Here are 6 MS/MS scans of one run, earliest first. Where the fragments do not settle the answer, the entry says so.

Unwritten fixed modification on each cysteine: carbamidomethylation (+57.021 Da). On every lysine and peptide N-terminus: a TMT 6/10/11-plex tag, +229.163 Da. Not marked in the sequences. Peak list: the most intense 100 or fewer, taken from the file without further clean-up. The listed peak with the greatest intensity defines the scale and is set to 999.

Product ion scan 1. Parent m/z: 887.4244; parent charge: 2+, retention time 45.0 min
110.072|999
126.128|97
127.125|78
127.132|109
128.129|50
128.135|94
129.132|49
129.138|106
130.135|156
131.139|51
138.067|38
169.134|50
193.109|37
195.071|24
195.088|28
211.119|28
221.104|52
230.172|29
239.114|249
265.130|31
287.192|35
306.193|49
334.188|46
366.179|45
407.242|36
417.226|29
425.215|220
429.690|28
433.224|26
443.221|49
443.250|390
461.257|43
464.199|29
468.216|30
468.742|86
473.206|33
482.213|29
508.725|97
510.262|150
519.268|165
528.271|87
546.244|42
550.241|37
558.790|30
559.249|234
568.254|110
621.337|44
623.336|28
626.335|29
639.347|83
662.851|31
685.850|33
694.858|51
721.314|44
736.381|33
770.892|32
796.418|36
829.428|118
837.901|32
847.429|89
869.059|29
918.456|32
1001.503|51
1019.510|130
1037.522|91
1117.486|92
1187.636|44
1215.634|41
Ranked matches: {"GSSPTHS[Phospho]ATPVHTSV": 0.90}
Identified fragments: 110.07 (immonium H); 126.13 (reporter ion); 127.13 (reporter ion); 127.13 (reporter ion); 128.13 (reporter ion); 128.14 (reporter ion); 129.13 (reporter ion); 129.14 (reporter ion); 130.14 (reporter ion); 131.14 (reporter ion); 211.12 (int TH-CO); 221.10 (int TH-H2O); 230.17 (tag ion); 239.11 (int TH); 287.19 (b1); 334.19 (int PVH); 425.22 (y4-H2O); 433.22 (b7-H3PO4²⁺); 443.22 (y4); 443.25 (b3-H2O); 461.26 (b3); 468.74 (b8-H3PO4²⁺); 473.21 (b7-H2O²⁺); 482.21 (b7²⁺); 508.73 (b8-H2O²⁺); 519.27 (b9-H3PO4²⁺); 559.25 (b9-H2O²⁺); 568.25 (b9²⁺); 621.34 (y6-H2O); 639.35 (y6); 685.85 (b12-H3PO4²⁺); 736.38 (b13-H3PO4²⁺); 796.42 (b6); 1037.52 (b9-H3PO4); 1117.49 (b9-H2O)

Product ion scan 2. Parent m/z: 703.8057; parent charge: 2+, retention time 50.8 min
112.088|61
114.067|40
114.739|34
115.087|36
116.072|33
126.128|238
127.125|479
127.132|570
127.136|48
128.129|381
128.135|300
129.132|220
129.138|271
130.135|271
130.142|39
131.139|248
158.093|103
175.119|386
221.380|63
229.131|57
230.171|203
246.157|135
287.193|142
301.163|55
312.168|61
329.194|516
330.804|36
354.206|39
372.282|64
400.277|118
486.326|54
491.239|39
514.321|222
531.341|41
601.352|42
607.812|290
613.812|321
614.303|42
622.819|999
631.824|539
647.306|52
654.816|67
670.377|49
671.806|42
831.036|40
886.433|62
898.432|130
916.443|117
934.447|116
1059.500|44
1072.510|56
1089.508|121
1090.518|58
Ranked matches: {"GLNSS[Phospho]MDM[Oxidation]AR": 0.80, "GLNSS[Phospho]M[Oxidation]DMAR": 0.15}
Identified fragments for the first candidate: 112.09 (immonium R-NH3); 126.13 (reporter ion); 127.13 (reporter ion); 127.13 (reporter ion); 127.14 (reporter ion); 128.13 (reporter ion); 128.14 (reporter ion); 129.13 (reporter ion); 129.14 (reporter ion); 130.14 (reporter ion); 130.14 (reporter ion); 131.14 (reporter ion); 158.09 (y1-NH3); 175.12 (y1); 229.13 (y2-NH3); 230.17 (tag ion); 246.16 (y2); 287.19 (b1); 329.19 (y3-CH4SO); 372.28 (a2); 400.28 (b2); 486.33 (a3); 514.32 (b3); 601.35 (b4); 654.82 (prec-H3PO4²⁺); 670.38 (b5-H3PO4); 671.81 (prec-CH4SO²⁺); 916.44 (b7-H3PO4)

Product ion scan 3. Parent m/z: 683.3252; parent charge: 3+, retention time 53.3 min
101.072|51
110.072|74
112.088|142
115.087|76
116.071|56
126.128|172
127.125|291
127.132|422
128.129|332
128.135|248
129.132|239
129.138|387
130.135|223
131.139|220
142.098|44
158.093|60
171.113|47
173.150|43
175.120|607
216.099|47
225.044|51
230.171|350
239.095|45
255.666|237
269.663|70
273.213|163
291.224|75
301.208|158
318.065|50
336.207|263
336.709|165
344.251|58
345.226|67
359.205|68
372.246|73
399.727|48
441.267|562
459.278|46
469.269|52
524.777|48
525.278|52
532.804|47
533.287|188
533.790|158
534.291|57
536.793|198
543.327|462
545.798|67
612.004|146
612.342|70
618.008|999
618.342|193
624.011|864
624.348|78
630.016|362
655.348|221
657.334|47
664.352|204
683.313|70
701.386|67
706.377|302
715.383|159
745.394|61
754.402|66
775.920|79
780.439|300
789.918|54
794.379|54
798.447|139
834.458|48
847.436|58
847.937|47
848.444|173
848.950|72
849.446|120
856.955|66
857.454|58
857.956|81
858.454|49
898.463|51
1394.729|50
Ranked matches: {"AAS[Phospho]PYSQRPAS[Phospho]PTAVR": 0.95}
Identified fragments: 101.07 (immonium Q); 112.09 (immonium R-NH3); 126.13 (reporter ion); 127.13 (reporter ion); 127.13 (reporter ion); 128.13 (reporter ion); 128.14 (reporter ion); 129.13 (reporter ion); 129.14 (reporter ion); 130.14 (reporter ion); 131.14 (reporter ion); 158.09 (y1-NH3); 175.12 (y1); 230.17 (tag ion); 273.21 (a1); 301.21 (b1); 344.25 (a2); 345.23 (y3); 372.25 (b2); 441.27 (b3-H3PO4); 532.80 (y10-H3PO4²⁺); 536.79 (b8-H3PO4²⁺); 543.33 (y5); 701.39 (b5-H3PO4); 706.38 (y13-H3PO4²⁺); 780.44 (y8-H3PO4)

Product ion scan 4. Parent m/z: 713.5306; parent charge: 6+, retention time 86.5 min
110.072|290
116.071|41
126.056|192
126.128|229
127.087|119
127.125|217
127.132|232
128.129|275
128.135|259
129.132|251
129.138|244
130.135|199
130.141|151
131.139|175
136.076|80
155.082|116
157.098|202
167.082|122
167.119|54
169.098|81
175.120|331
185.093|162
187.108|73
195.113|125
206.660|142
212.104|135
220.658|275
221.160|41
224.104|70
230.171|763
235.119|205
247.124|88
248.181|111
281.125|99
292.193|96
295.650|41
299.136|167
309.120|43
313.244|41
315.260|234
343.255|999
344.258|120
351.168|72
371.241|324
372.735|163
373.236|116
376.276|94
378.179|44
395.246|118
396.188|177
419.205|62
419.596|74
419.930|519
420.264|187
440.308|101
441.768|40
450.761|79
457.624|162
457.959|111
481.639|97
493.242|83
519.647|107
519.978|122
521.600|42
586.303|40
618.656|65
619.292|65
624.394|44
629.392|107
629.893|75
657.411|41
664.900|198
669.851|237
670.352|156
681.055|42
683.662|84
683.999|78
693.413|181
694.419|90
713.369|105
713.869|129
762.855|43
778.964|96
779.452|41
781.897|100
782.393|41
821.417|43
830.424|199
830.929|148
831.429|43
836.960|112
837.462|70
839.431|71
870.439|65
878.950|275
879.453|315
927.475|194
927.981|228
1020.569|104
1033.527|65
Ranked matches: {"LPPSS[Phospho]PQKLADVSAPSGGPPPPHSPYSGPPSRGS[Phospho]PVR": 0.60, "LPPSS[Phospho]PQKLADVSAPSGGPPPPHSPYSGPPS[Phospho]RGSPVR": 0.15, "LPPSS[Phospho]PQKLADVSAPSGGPPPPHSPYS[Phospho]GPPSRGSPVR": 0.05}
Identified fragments for the first candidate: 110.07 (immonium H); 126.13 (reporter ion); 127.13 (reporter ion); 127.13 (reporter ion); 128.13 (reporter ion); 128.14 (reporter ion); 129.13 (reporter ion); 129.14 (reporter ion); 130.14 (reporter ion); 130.14 (reporter ion); 131.14 (reporter ion); 136.08 (immonium Y); 175.12 (y1); 212.10 (int GGP); 230.17 (tag ion); 299.14 (int PSGG); 315.26 (a1); 343.26 (b1); 344.26 (b1 M+1); 371.24 (y3); 396.19 (int PSGGP); 419.21 (int PPHS); 440.31 (b2); 493.24 (int PSGGPP); 624.39 (b4); 657.41 (int KLAD); 669.85 (y13-H3PO4²⁺); 670.35 (y13-H3PO4²⁺ M+1); 683.66 (y19³⁺); 684.00 (y19³⁺ M+1); 693.41 (b5-H3PO4); 694.42 (b5-H3PO4 M+1); 779.45 (b10²⁺); 781.90 (y15-H3PO4²⁺); 782.39 (y15-H3PO4²⁺ M+1); 830.42 (y16-H3PO4²⁺); 830.93 (y16-H3PO4²⁺ M+1); 831.43 (y16-H3PO4²⁺ M+2); 836.96 (b11²⁺); 837.46 (b11²⁺ M+1); 870.44 (b6-H2O); 878.95 (y17-H3PO4²⁺); 879.45 (y17-H3PO4²⁺ M+1); 927.48 (y18-H3PO4²⁺); 927.98 (y18-H3PO4²⁺ M+1)

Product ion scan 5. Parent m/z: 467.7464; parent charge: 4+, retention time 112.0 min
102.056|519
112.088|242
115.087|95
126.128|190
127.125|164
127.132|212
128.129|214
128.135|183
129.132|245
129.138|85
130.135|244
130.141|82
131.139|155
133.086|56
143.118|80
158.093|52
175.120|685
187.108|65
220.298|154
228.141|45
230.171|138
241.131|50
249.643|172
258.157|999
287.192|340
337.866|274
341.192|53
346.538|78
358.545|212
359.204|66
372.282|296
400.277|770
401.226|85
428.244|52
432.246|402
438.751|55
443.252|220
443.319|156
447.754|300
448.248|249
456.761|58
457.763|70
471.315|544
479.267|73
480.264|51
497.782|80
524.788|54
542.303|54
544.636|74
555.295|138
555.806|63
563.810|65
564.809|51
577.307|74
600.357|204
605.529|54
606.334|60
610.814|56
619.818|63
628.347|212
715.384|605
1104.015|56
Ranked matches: {"GLAEDVTRTT[Phospho]PSRR": 0.45, "GLAEDVT[Phospho]RTTPSRR": 0.40, "GLAEDVTRT[Phospho]TPSRR": 0.15}
Identified fragments for the first candidate: 102.06 (immonium E); 112.09 (immonium R-NH3); 126.13 (reporter ion); 127.13 (reporter ion); 127.13 (reporter ion); 128.13 (reporter ion); 128.14 (reporter ion); 129.13 (reporter ion); 129.14 (reporter ion); 130.14 (reporter ion); 130.14 (reporter ion); 131.14 (reporter ion); 158.09 (y1-NH3); 175.12 (y1); 230.17 (tag ion); 249.64 (y4-NH3²⁺); 258.16 (y4²⁺); 287.19 (b1); 341.19 (int PSR); 359.20 (int TRT); 372.28 (a2); 400.28 (b2); 401.23 (y3-NH3); 443.25 (prec-H3PO4⁴⁺); 443.32 (a3); 471.32 (b3); 600.36 (b4); 628.35 (b10-H3PO4²⁺); 715.38 (b5)

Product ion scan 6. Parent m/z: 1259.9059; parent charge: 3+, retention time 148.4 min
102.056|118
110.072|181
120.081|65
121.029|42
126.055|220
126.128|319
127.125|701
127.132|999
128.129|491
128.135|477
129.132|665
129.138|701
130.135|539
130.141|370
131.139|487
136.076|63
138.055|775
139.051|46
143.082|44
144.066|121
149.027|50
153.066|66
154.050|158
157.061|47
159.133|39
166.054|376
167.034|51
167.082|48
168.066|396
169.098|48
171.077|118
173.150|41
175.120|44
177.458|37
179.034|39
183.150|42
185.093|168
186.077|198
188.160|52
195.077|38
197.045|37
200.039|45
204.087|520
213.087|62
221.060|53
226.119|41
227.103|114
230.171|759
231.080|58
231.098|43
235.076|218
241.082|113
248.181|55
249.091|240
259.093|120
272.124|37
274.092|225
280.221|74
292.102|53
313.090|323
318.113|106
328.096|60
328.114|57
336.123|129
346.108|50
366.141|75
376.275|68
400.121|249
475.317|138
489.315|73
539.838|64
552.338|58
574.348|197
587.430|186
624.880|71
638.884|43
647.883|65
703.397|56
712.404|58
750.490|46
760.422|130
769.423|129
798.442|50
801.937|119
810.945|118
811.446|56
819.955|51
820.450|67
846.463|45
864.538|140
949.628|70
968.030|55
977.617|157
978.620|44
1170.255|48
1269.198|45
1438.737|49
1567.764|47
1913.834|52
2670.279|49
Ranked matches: {"KYGGITS[Phospho]FENTAIEVDREIAEEEEESM[Oxidation]M[Oxidation]": 0.85}
Identified fragments: 102.06 (immonium E); 120.08 (immonium F); 126.13 (reporter ion); 127.13 (reporter ion); 127.13 (reporter ion); 128.13 (reporter ion); 128.14 (reporter ion); 129.13 (reporter ion); 129.14 (reporter ion); 130.14 (reporter ion); 130.14 (reporter ion); 131.14 (reporter ion); 136.08 (immonium Y); 166.05 (y1); 230.17 (tag ion); 249.09 (y2-CH4SO); 313.09 (y2); 336.12 (y3-CH4SO); 400.12 (y3); 489.32 (b5²⁺); 539.84 (b6²⁺); 574.35 (b7-H3PO4²⁺); 587.43 (b1); 647.88 (b8-H3PO4²⁺); 712.40 (b9-H3PO4²⁺); 750.49 (b2); 769.42 (b10-H3PO4²⁺); 819.96 (b11-H3PO4²⁺); 820.45 (b11-H3PO4²⁺ M+1); 864.54 (b4); 949.63 (a5); 977.62 (b5); 978.62 (b5 M+1)

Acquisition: Sample species: Mus musculus. Recorded for this sample: method: TMT labelled, phosphopeptide enrichment, LC-MS/MS. Digestion protease: trypsin. The fragments were produced by HCD.